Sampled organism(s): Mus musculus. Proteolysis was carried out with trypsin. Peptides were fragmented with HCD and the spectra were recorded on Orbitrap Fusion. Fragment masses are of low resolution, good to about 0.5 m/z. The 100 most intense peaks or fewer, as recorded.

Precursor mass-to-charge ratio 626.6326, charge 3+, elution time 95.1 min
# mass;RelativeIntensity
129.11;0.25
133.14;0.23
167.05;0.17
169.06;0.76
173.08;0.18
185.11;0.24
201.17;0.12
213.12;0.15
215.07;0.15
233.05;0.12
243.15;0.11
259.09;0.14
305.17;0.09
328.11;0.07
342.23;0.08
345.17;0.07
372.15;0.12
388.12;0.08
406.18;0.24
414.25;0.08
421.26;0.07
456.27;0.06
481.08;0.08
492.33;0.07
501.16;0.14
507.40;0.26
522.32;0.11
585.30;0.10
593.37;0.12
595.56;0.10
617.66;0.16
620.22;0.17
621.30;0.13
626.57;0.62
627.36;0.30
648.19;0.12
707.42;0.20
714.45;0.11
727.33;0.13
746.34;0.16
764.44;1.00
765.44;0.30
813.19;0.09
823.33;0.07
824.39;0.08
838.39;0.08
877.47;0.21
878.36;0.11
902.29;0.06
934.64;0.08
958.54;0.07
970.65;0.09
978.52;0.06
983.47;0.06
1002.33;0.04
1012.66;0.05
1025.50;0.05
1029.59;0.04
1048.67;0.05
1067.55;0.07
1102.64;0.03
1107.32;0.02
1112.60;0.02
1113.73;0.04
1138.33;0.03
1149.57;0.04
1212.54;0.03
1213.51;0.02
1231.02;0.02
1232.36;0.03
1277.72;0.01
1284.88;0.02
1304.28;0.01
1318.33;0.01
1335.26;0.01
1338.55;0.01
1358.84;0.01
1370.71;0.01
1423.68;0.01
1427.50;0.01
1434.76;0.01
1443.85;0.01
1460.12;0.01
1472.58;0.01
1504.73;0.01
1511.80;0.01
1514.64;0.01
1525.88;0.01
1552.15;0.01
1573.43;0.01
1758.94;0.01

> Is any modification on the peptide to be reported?
The answer is no.

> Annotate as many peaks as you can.
129.11: y(1)-18, 233.05: a(2), 243.15: b(2)-18, 305.17: y(3), 372.15: b(3)-18, 388.12: y(4)-18, 406.18: y(4), 492.33: b(8)-18(2+), 501.16: b(4)-18 or b(8)(2+), 507.40: y(5), 620.22: y(6), 648.19: b(5)-18, 707.42: y(7), 764.44: y(8), 765.44: y(8) 13C, 813.19: b(6), 877.47: y(9), 878.36: y(9) 13C, 978.52: y(10), 983.47: b(8)-18, 1212.54: y(12), 1213.51: y(12) 13C, 1472.58: b(13)

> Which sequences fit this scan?
EMEEFFSTLGSLTTGTK
ID confidence: very strong

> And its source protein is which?
Rho GTPase-activating protein 22 (Arhgap22, Q8BL80), residues 680 to 696.

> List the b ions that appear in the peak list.
b6 and b13.

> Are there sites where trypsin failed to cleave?
None.

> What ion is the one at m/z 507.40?
The ion y(5) accounts for m/z 507.40: the last 5 residues (TTGTK), charge 1+.